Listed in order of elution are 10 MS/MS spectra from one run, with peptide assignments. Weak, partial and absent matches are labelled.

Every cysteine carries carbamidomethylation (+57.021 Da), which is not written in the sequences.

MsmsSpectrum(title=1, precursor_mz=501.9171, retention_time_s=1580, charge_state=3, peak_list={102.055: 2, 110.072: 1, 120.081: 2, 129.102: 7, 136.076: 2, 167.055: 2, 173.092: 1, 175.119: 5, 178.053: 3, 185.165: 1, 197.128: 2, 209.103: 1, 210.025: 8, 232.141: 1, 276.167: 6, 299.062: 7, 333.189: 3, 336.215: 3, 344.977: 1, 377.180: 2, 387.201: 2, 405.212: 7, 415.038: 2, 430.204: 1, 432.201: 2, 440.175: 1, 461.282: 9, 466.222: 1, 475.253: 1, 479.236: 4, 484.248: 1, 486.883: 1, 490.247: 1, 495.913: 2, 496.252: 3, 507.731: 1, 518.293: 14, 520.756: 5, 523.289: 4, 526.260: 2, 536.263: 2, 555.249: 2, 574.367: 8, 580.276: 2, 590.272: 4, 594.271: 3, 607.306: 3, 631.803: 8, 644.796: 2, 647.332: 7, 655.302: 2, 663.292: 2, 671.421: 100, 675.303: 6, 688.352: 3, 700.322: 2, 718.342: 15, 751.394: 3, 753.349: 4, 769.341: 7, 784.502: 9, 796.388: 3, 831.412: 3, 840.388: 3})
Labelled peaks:
mz,ion
523.289,y5
751.394,y7 +EV
209.103,b2 +AH
479.236,b5 +AAQ
594.271,b6 +D
129.102,y1-H2O
663.292,b7-H2O
495.913,parent-NH3+++
102.055,imm E
110.072,imm H
136.076,imm Y
496.252,parent-NH3+++ 13C
Rank 1: AHAAQDSAEVAYAAK at M+1
How sure: 45%
Not ruled out: none of these - 55%

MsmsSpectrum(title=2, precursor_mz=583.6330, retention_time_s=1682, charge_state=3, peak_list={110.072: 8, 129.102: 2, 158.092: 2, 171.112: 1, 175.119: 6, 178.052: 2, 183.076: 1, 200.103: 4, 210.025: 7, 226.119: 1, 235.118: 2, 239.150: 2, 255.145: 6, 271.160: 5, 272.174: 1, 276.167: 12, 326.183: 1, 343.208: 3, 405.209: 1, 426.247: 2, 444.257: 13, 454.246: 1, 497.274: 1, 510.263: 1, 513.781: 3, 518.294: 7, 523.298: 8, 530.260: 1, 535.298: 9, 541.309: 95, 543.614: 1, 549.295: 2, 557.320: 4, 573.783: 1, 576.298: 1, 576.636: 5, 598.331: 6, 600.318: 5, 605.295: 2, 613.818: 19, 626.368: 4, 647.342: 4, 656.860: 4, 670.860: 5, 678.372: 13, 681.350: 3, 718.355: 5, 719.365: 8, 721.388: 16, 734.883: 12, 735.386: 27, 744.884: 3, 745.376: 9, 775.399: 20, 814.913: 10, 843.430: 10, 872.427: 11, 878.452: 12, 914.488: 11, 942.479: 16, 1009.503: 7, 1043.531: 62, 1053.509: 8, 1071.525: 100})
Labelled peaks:
mz,ion
175.119,y1 +R
272.174,y2 +P
343.208,y3 +A
444.257,y4 +T
541.309,y5 +P
271.160,y5++
678.372,y6 +H
878.452,y8 +AE
775.399,y13++
200.103,b2 +AQ
598.331,b5 +IER
942.479,b8 +W(ox)AA
1071.525,b9 +E
158.092,y1-NH3
255.145,y2-NH3
326.183,y3-NH3
426.247,y4-H2O
523.298,y5-H2O
183.076,b2-NH3
1053.509,b9-H2O
914.488,a8
1043.531,a9
235.118,int HP
110.072,imm H
Rank 1: AQIERW(ox)AAEHPTAPR
How sure: 70%
Not ruled out: none of these - 30%

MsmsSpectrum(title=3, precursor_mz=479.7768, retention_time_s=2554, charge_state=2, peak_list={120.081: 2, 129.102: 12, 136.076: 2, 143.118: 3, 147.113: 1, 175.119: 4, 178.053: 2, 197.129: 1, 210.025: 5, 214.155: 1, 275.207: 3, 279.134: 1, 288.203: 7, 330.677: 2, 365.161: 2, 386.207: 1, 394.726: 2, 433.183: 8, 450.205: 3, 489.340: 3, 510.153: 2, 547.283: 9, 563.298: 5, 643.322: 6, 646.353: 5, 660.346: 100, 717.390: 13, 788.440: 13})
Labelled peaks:
mz,ion
175.119,y1 +R
450.205,y3 +W(diox)G
563.298,y4 +L
660.346,y5 +P
330.677,y5++
788.440,y6 +K
394.726,y6++
433.183,y3-NH3
643.322,y5-NH3
386.207,y6-NH3++
143.118,a2
Rank 1: GIKPLW(diox)GR
How sure: 90%

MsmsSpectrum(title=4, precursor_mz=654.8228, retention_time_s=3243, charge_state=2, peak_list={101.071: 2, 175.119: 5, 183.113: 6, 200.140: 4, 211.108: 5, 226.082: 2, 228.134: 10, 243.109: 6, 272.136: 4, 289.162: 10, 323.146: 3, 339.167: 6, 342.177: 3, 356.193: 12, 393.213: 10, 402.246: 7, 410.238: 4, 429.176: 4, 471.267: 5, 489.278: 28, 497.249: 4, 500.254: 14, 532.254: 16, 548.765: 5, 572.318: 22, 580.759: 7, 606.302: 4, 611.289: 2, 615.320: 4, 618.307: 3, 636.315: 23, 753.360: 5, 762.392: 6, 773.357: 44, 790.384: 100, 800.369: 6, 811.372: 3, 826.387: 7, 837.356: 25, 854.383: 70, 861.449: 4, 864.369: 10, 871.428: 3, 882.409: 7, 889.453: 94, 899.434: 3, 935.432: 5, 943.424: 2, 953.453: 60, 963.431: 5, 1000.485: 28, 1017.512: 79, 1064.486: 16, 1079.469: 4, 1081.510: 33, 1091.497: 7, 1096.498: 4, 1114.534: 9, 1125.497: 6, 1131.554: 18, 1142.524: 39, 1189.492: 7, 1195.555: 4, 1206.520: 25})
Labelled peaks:
mz,ion
175.119,y1 +R
289.162,y2 +N
402.246,y3 +I
489.278,y4 +S
636.315,y5 +M(ox)
854.383,y6 +W(diox)
953.453,y7 +V
1081.510,y8 +Q
1195.555,y9 +N
228.134,b2 +LN
356.193,b3 +Q
272.136,y2-NH3
471.267,y4-H2O
572.318,y5-CH4SO
618.307,y5-H2O
790.384,y6-CH4SO
837.356,y6-NH3
889.453,y7-CH4SO
1017.512,y8-CH4SO
1064.486,y8-NH3
532.254,y8-H2O++
1131.554,y9-CH4SO
211.108,b2-NH3
339.167,b3-NH3
200.140,a2
342.177,int NQV
101.071,imm Q
Rank 1: LNQVW(diox)M(ox)SINR
How sure: 90%

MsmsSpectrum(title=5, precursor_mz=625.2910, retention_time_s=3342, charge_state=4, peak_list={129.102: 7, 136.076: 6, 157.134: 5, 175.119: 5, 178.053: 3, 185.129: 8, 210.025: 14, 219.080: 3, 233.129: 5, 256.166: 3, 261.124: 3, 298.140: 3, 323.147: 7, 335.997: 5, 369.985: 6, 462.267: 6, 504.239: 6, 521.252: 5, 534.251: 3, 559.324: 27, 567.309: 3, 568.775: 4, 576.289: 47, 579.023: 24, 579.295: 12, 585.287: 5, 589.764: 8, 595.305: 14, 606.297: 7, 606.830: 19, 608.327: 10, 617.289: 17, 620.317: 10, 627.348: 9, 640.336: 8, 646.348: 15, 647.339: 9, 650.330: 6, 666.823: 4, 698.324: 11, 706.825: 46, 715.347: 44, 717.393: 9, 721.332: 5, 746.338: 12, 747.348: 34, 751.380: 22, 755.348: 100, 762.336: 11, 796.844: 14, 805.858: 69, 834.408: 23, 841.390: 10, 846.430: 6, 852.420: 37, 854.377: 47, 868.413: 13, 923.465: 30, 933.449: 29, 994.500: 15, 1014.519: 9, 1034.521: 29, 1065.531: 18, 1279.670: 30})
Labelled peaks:
mz,ion
175.119,y1 +R
576.289,y4 +HYT
589.764,y9++
706.825,y11++ +YA
755.348,y12++ +P
841.390,y14++ +AT
185.129,b2 +AL
617.289,b6
746.338,b7 +E
157.134,a2
136.076,imm Y
Rank 1: ALVM(ox)ADEAATPYAARPM(diox)DHYTR
How sure: 35%
Not ruled out: none of these - 65%

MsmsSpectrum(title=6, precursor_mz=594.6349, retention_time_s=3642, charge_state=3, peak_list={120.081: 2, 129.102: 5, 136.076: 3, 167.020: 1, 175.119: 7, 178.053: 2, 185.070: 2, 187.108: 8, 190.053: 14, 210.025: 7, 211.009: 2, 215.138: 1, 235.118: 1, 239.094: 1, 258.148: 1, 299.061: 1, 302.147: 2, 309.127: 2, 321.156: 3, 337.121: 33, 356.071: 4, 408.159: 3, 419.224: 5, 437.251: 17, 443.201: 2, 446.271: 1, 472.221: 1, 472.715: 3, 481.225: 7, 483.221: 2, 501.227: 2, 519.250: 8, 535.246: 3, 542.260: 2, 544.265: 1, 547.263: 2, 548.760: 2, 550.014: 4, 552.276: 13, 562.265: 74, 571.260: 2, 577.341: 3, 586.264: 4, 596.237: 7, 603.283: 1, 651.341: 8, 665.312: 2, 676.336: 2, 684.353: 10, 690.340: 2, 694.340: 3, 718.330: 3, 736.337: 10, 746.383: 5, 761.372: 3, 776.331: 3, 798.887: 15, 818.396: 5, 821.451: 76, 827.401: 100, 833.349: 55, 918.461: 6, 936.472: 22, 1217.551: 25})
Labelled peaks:
mz,ion
175.119,y1 +R
437.251,y3 +VY
552.276,y4 +D
651.341,y5 +V
821.451,y7 +GL
936.472,y8 +N(deam)
684.353,y11++ +RQF
798.887,y14++ +GGD
827.401,y15++ +G
481.225,b9++
321.156,y2-NH3
535.246,y4-NH3
918.461,y8-H2O
761.372,y13-H2O++
818.396,y15-H2O++
472.221,b9-H2O++
472.715,b9-NH3++
501.227,b10-NH3++
547.263,int DRQF
120.081,imm F
136.076,imm Y
Rank 1: KGGGDRQFN(deam)GLVDVYR
How sure: 99%

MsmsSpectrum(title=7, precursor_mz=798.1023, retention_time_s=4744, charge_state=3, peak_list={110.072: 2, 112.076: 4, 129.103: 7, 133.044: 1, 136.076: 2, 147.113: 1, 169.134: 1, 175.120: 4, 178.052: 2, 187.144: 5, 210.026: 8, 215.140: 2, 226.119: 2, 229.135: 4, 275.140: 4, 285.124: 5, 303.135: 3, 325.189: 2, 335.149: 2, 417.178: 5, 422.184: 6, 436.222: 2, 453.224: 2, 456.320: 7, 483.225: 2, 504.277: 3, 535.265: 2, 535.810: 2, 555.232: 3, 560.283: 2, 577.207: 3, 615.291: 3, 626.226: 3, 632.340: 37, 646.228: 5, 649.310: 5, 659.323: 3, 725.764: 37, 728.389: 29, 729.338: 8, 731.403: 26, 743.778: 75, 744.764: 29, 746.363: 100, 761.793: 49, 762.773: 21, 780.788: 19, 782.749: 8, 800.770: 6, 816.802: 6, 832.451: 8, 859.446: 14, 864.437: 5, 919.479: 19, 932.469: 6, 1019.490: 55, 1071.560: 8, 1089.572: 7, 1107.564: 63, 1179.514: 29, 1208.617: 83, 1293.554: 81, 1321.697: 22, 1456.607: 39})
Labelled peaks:
mz,ion
175.120,y1 +R
504.277,y4 +EVT
632.340,y6 +GA
731.403,y7 +V
832.451,y8 +T
919.479,y9 +S
1107.564,y11 +ST
1208.617,y12 +T
1321.697,y13 +L
215.140,b2 +TL
456.320,b4 +KL
535.810,b9++
1089.572,y11-H2O
728.389,b13-NH3++
187.144,a2
110.072,imm H
136.076,imm Y
Rank 1: TLKLIYSHNLTSTSTVGAEVTR at M+1
How sure: 98%

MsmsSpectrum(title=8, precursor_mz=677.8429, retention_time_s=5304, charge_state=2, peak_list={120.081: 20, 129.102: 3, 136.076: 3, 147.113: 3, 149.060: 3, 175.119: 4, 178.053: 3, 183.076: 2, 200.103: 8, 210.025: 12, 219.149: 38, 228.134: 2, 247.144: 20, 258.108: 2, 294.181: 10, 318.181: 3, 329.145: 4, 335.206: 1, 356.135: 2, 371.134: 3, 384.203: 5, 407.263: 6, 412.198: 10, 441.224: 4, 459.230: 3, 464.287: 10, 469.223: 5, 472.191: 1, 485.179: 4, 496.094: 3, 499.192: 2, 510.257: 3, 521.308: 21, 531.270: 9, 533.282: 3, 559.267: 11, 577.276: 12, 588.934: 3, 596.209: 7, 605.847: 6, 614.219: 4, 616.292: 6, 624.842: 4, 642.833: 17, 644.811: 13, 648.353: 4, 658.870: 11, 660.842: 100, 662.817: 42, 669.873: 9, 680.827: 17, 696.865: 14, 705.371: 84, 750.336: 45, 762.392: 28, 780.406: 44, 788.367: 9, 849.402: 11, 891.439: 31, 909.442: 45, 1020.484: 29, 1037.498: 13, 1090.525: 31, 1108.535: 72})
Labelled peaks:
mz,ion
147.113,y1 +K
294.181,y2 +F
407.263,y3 +L
464.287,y4 +G
521.308,y5 +G
780.406,y7 +GW(ox)
909.442,y8 +E
1037.498,y9 +Q
1108.535,y10 +A
247.144,b2 +FV
318.181,b3 +A
129.102,y1-H2O
891.439,y8-H2O
1020.484,y9-NH3
510.257,y9-H2O++
1090.525,y10-H2O
219.149,a2
200.103,int AQ
228.134,int GGL
258.108,int QE
329.145,int AQE
120.081,imm F
Rank 1: FVAQEGW(ox)GGLFK
How sure: 75%
Not ruled out: none of these - 25%

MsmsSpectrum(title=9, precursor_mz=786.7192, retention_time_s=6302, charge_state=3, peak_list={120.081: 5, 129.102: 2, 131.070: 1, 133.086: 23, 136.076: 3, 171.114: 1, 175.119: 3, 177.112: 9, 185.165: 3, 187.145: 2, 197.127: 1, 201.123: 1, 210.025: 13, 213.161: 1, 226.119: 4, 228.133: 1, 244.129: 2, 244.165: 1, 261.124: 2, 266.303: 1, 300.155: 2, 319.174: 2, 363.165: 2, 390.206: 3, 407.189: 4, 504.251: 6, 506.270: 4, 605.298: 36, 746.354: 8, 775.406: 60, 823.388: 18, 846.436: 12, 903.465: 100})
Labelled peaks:
mz,ion
175.119,y1 +R
319.174,y3 +SG
390.206,y4 +A
504.251,y5 +N
605.298,y6 +T
775.406,y8 +GL
846.436,y9 +A
903.465,y10 +G
244.129,b3 +AAT
407.189,b4 +Y
226.119,b3-H2O
171.114,int LG
228.133,int VQ
300.155,int ELG
120.081,imm F
136.076,imm Y
Rank 1: AATYVQGGESTFELGAGLTNASGR at M+1
How sure: 90%

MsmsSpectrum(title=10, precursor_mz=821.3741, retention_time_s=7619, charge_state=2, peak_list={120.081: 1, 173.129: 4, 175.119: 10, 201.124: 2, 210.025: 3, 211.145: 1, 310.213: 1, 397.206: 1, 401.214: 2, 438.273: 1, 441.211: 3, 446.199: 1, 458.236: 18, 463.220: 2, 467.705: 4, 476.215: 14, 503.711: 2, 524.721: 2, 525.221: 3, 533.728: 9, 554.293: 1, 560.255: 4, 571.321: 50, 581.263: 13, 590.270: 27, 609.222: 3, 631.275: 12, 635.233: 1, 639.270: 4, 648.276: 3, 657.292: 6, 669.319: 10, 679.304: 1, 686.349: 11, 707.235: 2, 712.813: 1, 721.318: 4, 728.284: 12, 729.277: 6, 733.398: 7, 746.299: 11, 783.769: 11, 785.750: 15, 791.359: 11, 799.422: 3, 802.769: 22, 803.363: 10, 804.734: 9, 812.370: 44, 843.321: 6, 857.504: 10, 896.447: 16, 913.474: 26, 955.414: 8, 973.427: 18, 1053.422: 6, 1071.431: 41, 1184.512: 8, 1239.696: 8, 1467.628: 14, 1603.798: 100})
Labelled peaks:
mz,ion
175.119,y1 +R
401.214,y3 +PE
458.236,y4 +G
571.321,y5 +I
686.349,y6 +D
913.474,y8 +NI
533.728,y9++ +D(ca)
590.270,y10++ +I
721.318,y12++ +FD
201.124,b2 +SI
463.220,b4 +FD
729.277,b6 +ID(ca)
843.321,b7 +N
1071.431,b9 +ID
1184.512,b10 +I
1467.628,b13 +GPE
441.211,y4-NH3
554.293,y5-NH3
669.319,y6-NH3
896.447,y8-NH3
524.721,y9-H2O++
581.263,y10-H2O++
639.270,y11-NH3++
1053.422,b9-H2O
173.129,a2
812.370,parent-H2O++
397.206,int IGPE
120.081,imm F
Rank 1: SIFDIDNIDIGPER plus a calcium ion in place of two protons (+37.947 Da), site not determined
How sure: 90%

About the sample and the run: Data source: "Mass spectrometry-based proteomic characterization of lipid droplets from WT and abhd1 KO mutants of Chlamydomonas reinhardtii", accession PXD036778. The sample derives from Chlamydomonas reinhardtii. Digestion enzyme: trypsin. Data were collected on Q Exactive HF.